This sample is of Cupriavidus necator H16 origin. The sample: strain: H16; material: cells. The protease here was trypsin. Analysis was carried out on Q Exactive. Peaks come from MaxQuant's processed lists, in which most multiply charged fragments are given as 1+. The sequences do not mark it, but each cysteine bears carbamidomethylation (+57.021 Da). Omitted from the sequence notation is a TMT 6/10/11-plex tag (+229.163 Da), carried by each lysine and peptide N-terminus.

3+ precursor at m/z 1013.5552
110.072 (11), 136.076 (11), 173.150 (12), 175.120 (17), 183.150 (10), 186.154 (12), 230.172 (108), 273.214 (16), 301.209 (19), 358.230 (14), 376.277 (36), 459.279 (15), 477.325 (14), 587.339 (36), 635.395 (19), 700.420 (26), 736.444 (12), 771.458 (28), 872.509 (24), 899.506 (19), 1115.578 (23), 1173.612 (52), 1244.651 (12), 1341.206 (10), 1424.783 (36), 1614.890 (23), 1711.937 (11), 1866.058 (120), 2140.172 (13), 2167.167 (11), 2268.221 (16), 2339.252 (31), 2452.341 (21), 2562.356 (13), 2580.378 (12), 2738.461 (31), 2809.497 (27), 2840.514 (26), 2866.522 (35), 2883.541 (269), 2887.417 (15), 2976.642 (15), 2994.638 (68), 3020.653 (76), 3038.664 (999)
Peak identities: [(136.076, "imm Y"), (230.172, "intact tag"), (273.214, "a1"), (301.209, "b1"), (358.230, "b2"), (376.277, "y1"), (459.279, "b3"), (477.325, "y2"), (587.339, "b4"), (635.395, "y4"), (700.420, "b5"), (736.444, "y5"), (771.458, "b6"), (872.509, "b7"), (899.506, "y6"), (1115.578, "y8"), (1173.612, "b9"), (1244.651, "b10"), (1424.783, "y11"), (1614.890, "b13"), (1711.937, "b14"), (1866.058, "y15"), (2140.172, "b18"), (2167.167, "y17"), (2268.221, "y18"), (2339.252, "y19"), (2452.341, "y20"), (2562.356, "b22"), (2580.378, "y21"), (2738.461, "y23"), (3038.664, "precursor")]
Proposed peptide: AGTQLATWDALTRPIVSEYTGTTK
Confidence: 0.99
Theoretical neutral mass: 3037.6490 Da; Mass error: -1.7 ppm; Matched intensity: 75%; Backbone bonds with an ion: 17 of 23; Organism: Cupriavidus necator; Order not shown by the fragments: W8-D9, L11-R13, I15-V16, S17-E18, G21-T22